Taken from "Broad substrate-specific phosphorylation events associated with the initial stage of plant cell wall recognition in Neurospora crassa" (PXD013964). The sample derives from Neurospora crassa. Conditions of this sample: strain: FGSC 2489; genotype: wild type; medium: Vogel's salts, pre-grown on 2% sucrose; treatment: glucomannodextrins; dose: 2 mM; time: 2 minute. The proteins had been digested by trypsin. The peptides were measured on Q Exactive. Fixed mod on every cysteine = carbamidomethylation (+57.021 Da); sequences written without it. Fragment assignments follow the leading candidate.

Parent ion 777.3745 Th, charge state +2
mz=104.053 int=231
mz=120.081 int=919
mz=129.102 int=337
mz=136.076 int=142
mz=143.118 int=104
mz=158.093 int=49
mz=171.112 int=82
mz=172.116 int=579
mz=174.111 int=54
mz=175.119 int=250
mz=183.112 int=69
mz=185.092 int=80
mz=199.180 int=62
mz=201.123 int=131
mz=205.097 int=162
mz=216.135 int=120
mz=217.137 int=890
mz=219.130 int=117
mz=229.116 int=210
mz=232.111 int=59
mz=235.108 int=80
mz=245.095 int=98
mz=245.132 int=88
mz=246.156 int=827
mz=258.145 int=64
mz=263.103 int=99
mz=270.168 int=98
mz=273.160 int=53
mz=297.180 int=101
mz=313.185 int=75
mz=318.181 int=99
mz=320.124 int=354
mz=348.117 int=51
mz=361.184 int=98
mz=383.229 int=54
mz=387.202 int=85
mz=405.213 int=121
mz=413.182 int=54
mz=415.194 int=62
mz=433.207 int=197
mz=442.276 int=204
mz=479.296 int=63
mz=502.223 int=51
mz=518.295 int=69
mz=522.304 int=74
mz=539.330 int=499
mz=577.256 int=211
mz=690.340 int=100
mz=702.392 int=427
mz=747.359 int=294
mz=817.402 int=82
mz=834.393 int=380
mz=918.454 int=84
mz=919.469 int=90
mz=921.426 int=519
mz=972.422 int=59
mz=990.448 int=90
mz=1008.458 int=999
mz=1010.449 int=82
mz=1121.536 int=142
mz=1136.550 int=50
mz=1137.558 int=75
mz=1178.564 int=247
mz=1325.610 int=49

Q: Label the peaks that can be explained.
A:
mz,ion
175.119,y1
246.156,y2
361.184,y3
577.256,y5
690.340,y6
747.359,y7
834.393,y8
921.426,y9
1008.458,y10
1121.536,y11
1178.564,y12
229.116,b2
433.207,b4
158.093,y1-NH3
990.448,y10-H2O
415.194,b4-H2O
201.123,a2
405.213,a4
143.118,int GL-CO
171.112,int GL
205.097,int FG
235.108,int DF-CO
258.145,int GLS
263.103,int DF
318.181,int FGL
320.124,int DFG
120.081,F immonium

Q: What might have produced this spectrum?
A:
- LDFGLSSSGLSEDAR (prob. 99%)

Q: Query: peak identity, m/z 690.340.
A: m/z 690.340 represents y6, namely the last 6 residues (LSEDAR), charge 1+.

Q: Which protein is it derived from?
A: Glucose-6-phosphate 1-epimerase (NCU02786, V5IRA9), residues 152 to 166.

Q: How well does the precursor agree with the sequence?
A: Theoretical m/z = 777.3757, thus error = -1.6 ppm.

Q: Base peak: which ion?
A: You are looking at y10 at m/z 1008.458, which corresponds to the last 10 residues (SSSGLSEDAR), charge 1+.